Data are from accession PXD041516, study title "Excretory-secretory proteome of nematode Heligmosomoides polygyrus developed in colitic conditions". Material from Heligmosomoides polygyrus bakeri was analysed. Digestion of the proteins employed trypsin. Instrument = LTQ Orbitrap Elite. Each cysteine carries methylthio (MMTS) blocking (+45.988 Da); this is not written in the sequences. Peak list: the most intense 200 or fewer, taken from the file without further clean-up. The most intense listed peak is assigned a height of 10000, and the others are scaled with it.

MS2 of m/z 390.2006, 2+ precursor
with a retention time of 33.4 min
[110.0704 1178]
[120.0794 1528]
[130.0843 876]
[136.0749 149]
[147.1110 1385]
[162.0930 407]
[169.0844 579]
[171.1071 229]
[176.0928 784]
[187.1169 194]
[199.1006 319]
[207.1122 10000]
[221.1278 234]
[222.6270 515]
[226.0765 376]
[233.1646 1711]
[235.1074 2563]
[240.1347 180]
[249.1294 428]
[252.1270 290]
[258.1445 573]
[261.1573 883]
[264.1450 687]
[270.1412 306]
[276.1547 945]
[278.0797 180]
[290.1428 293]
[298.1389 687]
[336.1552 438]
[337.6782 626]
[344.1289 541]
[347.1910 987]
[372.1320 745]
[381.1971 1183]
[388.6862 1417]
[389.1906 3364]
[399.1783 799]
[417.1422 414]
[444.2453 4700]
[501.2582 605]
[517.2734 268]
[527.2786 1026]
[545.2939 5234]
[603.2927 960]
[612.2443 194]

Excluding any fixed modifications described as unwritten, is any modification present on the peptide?
No, nothing to report.

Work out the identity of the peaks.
{"120.0794": "imm(F)", "130.0843": "y1-NH3", "147.1110": "y1", "207.1122": "a2", "222.6270": "y4++", "235.1074": "b2", "258.1445": "y2-H2O", "264.1450": "y5-H2O++", "276.1547": "y2", "298.1389": "int. PAE", "336.1552": "b3", "337.6782": "y6-H2O++", "347.1910": "y3", "381.1971": "precursor-H2O++", "444.2453": "y4", "527.2786": "y5-H2O", "545.2939": "y5"}

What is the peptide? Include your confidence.
SFTPAEK [98%]

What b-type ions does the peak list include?
b2 and b3.